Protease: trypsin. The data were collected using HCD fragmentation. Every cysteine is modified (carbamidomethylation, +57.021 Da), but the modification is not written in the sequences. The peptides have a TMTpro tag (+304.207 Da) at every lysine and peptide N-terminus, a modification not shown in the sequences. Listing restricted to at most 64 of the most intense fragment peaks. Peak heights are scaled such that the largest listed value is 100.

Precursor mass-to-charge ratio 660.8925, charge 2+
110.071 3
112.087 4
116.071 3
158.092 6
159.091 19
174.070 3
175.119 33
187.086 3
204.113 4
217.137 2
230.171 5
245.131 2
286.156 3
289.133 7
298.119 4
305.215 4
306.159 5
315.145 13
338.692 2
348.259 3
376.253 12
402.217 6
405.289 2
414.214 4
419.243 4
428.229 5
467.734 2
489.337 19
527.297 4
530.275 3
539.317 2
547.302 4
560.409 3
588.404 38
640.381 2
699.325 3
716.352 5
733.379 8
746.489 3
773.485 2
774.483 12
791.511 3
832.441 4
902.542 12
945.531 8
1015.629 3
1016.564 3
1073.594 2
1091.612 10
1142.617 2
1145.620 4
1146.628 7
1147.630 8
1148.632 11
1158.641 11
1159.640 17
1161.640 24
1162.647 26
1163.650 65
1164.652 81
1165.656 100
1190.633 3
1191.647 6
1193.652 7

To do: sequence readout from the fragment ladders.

The precursor sits at m/z 660.8925 with charge 2+, so the neutral mass is 1319.770 Da.

y series, C-terminal end first, starting from the mass of water plus a proton (19.018):
y1 175.119: +156.101 = R
y2 306.159: +131.040 = M
y3 419.243: +113.084 = L/I
y4 547.302: +128.059 = Q
y5 733.379: +186.077 = W
y7 945.531: +212.152 = tentatively L/I + V, order unknown
From: last y ion; to: whole peptide (MH+); difference: 375.25 = A with the terminal +304.21

b ladder, starting at 1.007 for a proton, read from the N-terminus:
b1 376.253: +375.246 = A with the terminal +304.21
b2 489.337: +113.084 = L/I
b3 588.404: +99.067 = V
b4 774.483: +186.079 = W
b5 902.542: +128.059 = Q
b6 1015.629: +113.087 = L/I
Going from the last b ion to the whole peptide (MH+ minus water): 287.14 = tentatively M + R, or T + W, order unknown

The peptide assignment is ALVWQLMR, for which the calculated mass is 1319.771 Da. The ladders do not distinguish L from I.

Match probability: 99%
Assignments:
mz,ion
112.087,imm. R-NH3
158.092,y(1)-NH3
159.091,imm. W
175.119,y(1)
289.133,y(2)-NH3
305.215,cleaved tag
306.159,y(2)
348.259,a(1)
376.253,b(1)
402.217,y(3)-NH3
414.214,VWQ internal
419.243,y(3)
428.229,WQL internal
489.337,b(2)
527.297,LVWQ internal
530.275,y(4)-NH3
547.302,y(4)
560.409,a(3)
588.404,b(3)
716.352,y(5)-NH3
733.379,y(5)
746.489,a(4)
774.483,b(4)
902.542,b(5)
945.531,y(7)
1015.629,b(6)